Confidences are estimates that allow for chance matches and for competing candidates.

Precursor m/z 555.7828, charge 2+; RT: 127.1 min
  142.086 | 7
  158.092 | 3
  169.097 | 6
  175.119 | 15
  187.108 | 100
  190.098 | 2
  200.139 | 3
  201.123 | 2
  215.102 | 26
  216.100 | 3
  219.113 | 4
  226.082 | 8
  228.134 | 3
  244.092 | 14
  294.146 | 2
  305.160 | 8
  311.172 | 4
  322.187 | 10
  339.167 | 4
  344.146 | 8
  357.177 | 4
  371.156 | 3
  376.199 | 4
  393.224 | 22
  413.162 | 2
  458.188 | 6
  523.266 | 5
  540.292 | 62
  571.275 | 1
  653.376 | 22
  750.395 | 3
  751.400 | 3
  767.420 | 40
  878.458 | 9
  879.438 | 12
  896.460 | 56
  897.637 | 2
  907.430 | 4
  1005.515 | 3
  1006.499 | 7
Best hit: DVENIFAFR
Chance of being right: 99%
Mass error: +0.4 ppm | Share of listed intensity explained: 90% | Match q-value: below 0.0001 | Neutral mass: 1109.551 Da
Ions assigned: 187.108 -> a2; 540.292 -> y4; 896.460 -> y7; 767.420 -> y6; 215.102 -> b2; 653.376 -> y5; 393.224 -> y3; 175.119 -> y1; 244.092 -> int(EN); 879.438 -> y7-17; 322.187 -> y2; 878.458 -> y7-18; 305.160 -> y2-17; 226.082 -> int(EN-18); 344.146 -> b3; 458.188 -> b4; 523.266 -> y4-17; 219.113 -> int(FA); 339.167 -> int(ENI-18); 357.177 -> int(ENI); 376.199 -> y3-17; 228.134 -> int(NI); 200.139 -> int(NI-28); 750.395 -> y6-17; 158.092 -> y1-17; 571.275 -> b5

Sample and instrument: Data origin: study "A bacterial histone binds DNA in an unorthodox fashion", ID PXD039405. The digest was prepared with trypsin. Precursors were fragmented using HCD.